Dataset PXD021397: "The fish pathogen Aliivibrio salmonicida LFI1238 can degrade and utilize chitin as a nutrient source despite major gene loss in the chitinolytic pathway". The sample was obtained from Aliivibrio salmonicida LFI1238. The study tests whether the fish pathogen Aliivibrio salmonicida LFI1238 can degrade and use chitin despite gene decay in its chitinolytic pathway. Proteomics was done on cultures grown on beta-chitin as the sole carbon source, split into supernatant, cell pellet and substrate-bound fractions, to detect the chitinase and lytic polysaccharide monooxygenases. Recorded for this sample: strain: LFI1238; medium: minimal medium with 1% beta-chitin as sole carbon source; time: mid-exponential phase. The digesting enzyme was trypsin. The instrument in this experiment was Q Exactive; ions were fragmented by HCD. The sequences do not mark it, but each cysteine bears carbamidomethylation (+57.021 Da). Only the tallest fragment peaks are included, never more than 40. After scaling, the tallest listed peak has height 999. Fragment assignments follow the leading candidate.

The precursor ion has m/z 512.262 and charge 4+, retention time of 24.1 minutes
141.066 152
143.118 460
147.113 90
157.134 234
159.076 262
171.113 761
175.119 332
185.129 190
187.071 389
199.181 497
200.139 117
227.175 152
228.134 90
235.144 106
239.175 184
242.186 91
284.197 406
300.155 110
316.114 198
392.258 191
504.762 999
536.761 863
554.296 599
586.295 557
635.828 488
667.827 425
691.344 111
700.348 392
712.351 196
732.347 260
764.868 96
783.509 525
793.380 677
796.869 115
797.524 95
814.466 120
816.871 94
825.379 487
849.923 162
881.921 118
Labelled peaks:
m/z 175.119: y1 +R
m/z 712.351: y6
m/z 536.761: y9++ +GM[Oxidation]R
m/z 586.295: y10++ +V
m/z 667.827: y11++ +Y
m/z 732.347: y12++ +E
m/z 796.869: y13++ +E
m/z 825.379: y14++ +G
m/z 881.921: y15++ +L
m/z 171.113: b2 +VA
m/z 284.197: b3 +L
m/z 504.762: y9-CH4SO++
m/z 554.296: y10-CH4SO++
m/z 635.828: y11-CH4SO++
m/z 700.348: y12-CH4SO++
m/z 764.868: y13-CH4SO++
m/z 793.380: y14-CH4SO++
m/z 816.871: y14-NH3++
m/z 849.923: y15-CH4SO++
m/z 143.118: a2
m/z 157.134: AL-CO internal
m/z 159.076: GE-CO internal
m/z 185.129: AL internal
m/z 187.071: GE internal
m/z 199.181: LL-CO internal
m/z 227.175: LL internal
m/z 300.155: LGE internal
m/z 316.114: GEE internal
Best candidate: VALLGEEYVGM[Oxidation]RPTMHAR
ID confidence: medium
Alternative assignments: VALLGEEYVGMRPTM[Oxidation]HAR (very low)
Too few site-determining ions to place the modification firmly.
Protein: Na(+)-translocating NADH-quinone reductase subunit A (nqrA, B6EIC3)